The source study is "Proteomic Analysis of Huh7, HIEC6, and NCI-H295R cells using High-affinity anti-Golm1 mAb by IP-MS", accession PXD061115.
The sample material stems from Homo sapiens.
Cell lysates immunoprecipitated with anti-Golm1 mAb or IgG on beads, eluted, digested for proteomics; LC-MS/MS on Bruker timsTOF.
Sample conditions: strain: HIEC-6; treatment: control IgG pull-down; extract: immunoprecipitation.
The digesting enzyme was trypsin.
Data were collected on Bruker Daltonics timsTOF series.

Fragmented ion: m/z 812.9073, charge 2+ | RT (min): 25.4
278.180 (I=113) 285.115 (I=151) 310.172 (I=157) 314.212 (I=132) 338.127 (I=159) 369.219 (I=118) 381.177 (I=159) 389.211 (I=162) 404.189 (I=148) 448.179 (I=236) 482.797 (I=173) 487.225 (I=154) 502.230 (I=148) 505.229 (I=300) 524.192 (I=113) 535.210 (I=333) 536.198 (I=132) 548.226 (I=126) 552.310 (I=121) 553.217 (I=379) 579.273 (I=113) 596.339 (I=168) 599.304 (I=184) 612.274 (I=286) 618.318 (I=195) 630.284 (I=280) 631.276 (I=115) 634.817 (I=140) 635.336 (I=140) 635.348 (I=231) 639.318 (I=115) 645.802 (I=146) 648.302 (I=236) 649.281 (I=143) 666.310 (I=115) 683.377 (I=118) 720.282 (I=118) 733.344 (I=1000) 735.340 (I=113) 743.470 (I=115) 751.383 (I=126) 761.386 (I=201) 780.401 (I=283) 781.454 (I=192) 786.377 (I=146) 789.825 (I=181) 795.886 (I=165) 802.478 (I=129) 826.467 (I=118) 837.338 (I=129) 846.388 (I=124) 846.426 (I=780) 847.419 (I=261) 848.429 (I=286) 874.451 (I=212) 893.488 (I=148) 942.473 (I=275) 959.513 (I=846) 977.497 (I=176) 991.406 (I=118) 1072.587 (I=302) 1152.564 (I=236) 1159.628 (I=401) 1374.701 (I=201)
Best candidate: SYSQSILLDLTDNR
Posterior probability: 0.99
Lower-ranked matches: -
Elemental formula: C69H113N19O26 | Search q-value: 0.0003 | Order not fixed by the main ion series: S1-Y2, S3-Q4, D12-R14
Peak annotations:
278.180 (I=113) [?] 285.115 (I=151) [?] 310.172 (I=157) [?] 314.212 (I=132) [?] 338.127 (I=159) [?] 369.219 (I=118) [?] 381.177 (I=159) [?] 389.211 (I=162) [?] 404.189 (I=148) [y3+] 448.179 (I=236) [b4-H2O+] 482.797 (I=173) [?] 487.225 (I=154) [y4-H2O+] 502.230 (I=148) [?] 505.229 (I=300) [y4+] 524.192 (I=113) [?] 535.210 (I=333) [b5-H2O+] 536.198 (I=132) [b5-NH3+] 548.226 (I=126) [?] 552.310 (I=121) [?] 553.217 (I=379) [b5+] 579.273 (I=113) [?] 596.339 (I=168) [?] 599.304 (I=184) [?] 612.274 (I=286) [?] 618.318 (I=195) [y5+] 630.284 (I=280) [?] 631.276 (I=115) [?] 634.817 (I=140) [?] 635.336 (I=140) [?] 635.348 (I=231) [y11-H2O++] 639.318 (I=115) [?] 645.802 (I=146) [?] 648.302 (I=236) [b6-H2O+] 649.281 (I=143) [b6-NH3+] 666.310 (I=115) [b6+] 683.377 (I=118) [?] 720.282 (I=118) [?] 733.344 (I=1000) [y6+] 735.340 (I=113) [?] 743.470 (I=115) [?] 751.383 (I=126) [?] 761.386 (I=201) [b7-H2O+] 780.401 (I=283) [?] 781.454 (I=192) [?] 786.377 (I=146) [?] 789.825 (I=181) [?] 795.886 (I=165) [?] 802.478 (I=129) [?] 826.467 (I=118) [?] 837.338 (I=129) [?] 846.388 (I=124) [?] 846.426 (I=780) [y7+] 847.419 (I=261) [?] 848.429 (I=286) [?] 874.451 (I=212) [b8-H2O+] 893.488 (I=148) [?] 942.473 (I=275) [y8-NH3+] 959.513 (I=846) [y8+] 977.497 (I=176) [?] 991.406 (I=118) [?] 1072.587 (I=302) [y9+] 1152.564 (I=236) [?] 1159.628 (I=401) [y10+] 1374.701 (I=201) [y12+]